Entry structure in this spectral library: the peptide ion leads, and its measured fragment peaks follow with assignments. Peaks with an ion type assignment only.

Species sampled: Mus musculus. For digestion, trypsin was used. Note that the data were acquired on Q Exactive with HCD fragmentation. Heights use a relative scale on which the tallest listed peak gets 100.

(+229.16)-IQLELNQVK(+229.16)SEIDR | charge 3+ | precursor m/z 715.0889
101.071   5.5% <immonium Q>
102.055   4.5% <immonium E>
112.087   5.6% <immonium R-NH3>
157.108   3.2% <y(1)-H2O>
158.092   8.2% <y(1)-NH3>
175.119   80.4% <y(1)>
214.155   2.9% <int. QL-CO>
225.124   3.0% <int. LE-H2O>
228.134   4.2% <int. LN>
230.170   100.0% <cleaved tag>
242.150   5.7% <int. QL>
243.109   2.9% <int. NQ>
243.134   2.5% <int. LE>
273.119   5.2% <y(2)-NH3>
290.146   3.9% <y(2)>
315.259   24.2% <a(1)>
343.254   34.8% <b(1)>
371.192   2.8% <int. QLE>
403.230   12.8% <y(3)>
443.318   2.6% <a(2)>
471.313   37.8% <b(2)>
532.269   3.8% <y(4)>
556.402   5.5% <a(3)>
574.340   3.6% <int. K(+229.16)SE>
584.397   15.7% <b(3)>
619.304   9.5% <y(5)>
650.855   2.7% <y(9)-NH3 2+>
659.369   2.9% <y(9) 2+>
685.443   4.2% <a(4)>
709.084   2.8% <p-H2O 3+>
709.415   6.6% <p-NH3 3+>
713.439   34.9% <b(4)>
762.979   5.4% <b(9) 2+>
826.524   12.8% <b(5)>
836.975   5.8% <y(12) 2+>
871.017   6.9% <b(11) 2+>
892.494   10.7% <y(13)-NH3 2+>
901.004   8.6% <y(13) 2+>
940.569   6.8% <b(6)>
976.559   9.3% <y(6)>
985.065   14.4% <b(13) 2+>
1068.626   5.3% <b(7)>
1075.633   2.8% <y(7)>
1167.699   4.5% <b(8)>
1317.731   3.4% <y(9)>
How sure: 0.99

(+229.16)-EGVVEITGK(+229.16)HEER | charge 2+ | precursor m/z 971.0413
175.119   39.3% <y(1)>
230.170   100.0% <cleaved tag>
304.162   35.7% <y(2)>
331.218   37.4% <a(1)>
359.213   51.5% <b(1)>
416.233   63.5% <b(2)>
487.309   35.5% <a(3)>
515.302   41.0% <b(3)>
599.840   17.1% <y(8) 2+>
614.372   34.4% <b(4)>
743.414   20.7% <b(5)>
962.538   41.4% <p-NH3 2+>
1198.670   13.1% <y(8)>
How sure: 0.90